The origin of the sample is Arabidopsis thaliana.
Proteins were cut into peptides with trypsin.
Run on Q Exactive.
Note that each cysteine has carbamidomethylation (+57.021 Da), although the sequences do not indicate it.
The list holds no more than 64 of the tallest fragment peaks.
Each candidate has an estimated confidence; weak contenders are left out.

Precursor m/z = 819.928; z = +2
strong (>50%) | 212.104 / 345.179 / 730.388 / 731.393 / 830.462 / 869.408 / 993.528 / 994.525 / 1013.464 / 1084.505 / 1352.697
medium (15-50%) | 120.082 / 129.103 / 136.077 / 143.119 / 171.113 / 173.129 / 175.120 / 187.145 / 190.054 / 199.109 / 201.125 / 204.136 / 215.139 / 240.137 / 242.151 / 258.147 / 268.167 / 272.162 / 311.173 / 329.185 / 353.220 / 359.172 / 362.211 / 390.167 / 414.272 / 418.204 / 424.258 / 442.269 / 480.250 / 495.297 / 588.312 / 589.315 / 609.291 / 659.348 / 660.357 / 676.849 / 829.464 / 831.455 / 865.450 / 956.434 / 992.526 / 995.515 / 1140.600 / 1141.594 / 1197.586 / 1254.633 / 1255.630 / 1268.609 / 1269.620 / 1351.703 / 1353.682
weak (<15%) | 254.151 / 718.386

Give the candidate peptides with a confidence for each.
GISLALAGSPYEFEGK (almost certain, 99%)

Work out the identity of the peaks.
- 120.08: immonium F
- 129.10: y1-H2O
- 136.08: immonium Y
- 143.12: a2
- 171.11: b2
- 204.14: y2
- 240.14: b3-H2O
- 242.15: int(LAG)
- 254.15: int(SLA-H2O)
- 258.15: b3
- 272.16: int(SLA)
- 329.19: int(LAGS)
- 353.22: b4-H2O
- 390.17: int(PYE)
- 414.27: a5
- 424.26: b5-H2O
- 442.27: b5
- 480.25: y4
- 609.29: y5
- 869.41: y7
- 956.43: y8
- 1013.46: y9
- 1084.51: y10
- 1141.59: b12-H2O
- 1197.59: y11
- 1268.61: y12
- 1269.62: y12+i

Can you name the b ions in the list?
b2, b3 and b5.

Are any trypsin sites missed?
The peptide contains none.